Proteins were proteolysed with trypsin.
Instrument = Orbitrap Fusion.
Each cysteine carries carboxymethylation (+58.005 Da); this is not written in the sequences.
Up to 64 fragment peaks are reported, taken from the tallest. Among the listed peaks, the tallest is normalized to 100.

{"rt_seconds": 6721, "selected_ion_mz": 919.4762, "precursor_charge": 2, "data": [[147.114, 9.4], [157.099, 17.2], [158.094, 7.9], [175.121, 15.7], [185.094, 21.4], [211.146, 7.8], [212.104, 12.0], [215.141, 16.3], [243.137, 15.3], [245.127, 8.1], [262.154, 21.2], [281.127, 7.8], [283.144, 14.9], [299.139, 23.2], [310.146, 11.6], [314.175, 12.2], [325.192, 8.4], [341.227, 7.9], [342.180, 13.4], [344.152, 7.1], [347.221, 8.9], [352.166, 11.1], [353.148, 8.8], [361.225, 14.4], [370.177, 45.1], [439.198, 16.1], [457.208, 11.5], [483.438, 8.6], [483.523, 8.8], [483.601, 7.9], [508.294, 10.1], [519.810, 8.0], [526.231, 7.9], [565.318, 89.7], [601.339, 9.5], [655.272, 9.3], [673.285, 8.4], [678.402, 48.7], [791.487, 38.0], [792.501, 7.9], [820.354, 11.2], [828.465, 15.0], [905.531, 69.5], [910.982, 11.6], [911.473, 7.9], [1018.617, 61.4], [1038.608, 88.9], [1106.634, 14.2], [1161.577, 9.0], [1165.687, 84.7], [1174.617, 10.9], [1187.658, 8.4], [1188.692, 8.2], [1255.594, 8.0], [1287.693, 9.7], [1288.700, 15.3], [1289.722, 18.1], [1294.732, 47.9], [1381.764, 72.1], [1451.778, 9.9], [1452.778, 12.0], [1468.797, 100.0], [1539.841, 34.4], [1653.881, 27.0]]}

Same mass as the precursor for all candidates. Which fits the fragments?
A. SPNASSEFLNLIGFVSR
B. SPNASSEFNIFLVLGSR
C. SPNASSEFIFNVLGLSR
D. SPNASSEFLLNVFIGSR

The answer is A.

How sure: 99%
Interpreted peaks: 157.099 (a2) | 158.094 (y1-NH3) | 175.121 (y1) | 185.094 (b2) | 212.104 (internal PN) | 245.127 (y2-NH3) | 262.154 (y2) | 281.127 (b3-H2O) | 283.144 (internal PNA) | 299.139 (b3) | 342.180 (a4) | 352.166 (b4-H2O) | 353.148 (b4-NH3) | 361.225 (y3) | 370.177 (b4) | 439.198 (b5-H2O) | 457.208 (b5) | 508.294 (y4) | 526.231 (b6-H2O) | 565.318 (y5) | 655.272 (b7-H2O) | 673.285 (b7) | 678.402 (y6) | 791.487 (y7) | 820.354 (b8) | 905.531 (y8) | 1018.617 (y9) | 1165.687 (y10) | 1294.732 (y11) | 1381.764 (y12) | 1451.778 (y13-NH3) | 1452.778 (y13-NH3+i) | 1468.797 (y13) | 1539.841 (y14) | 1653.881 (y15)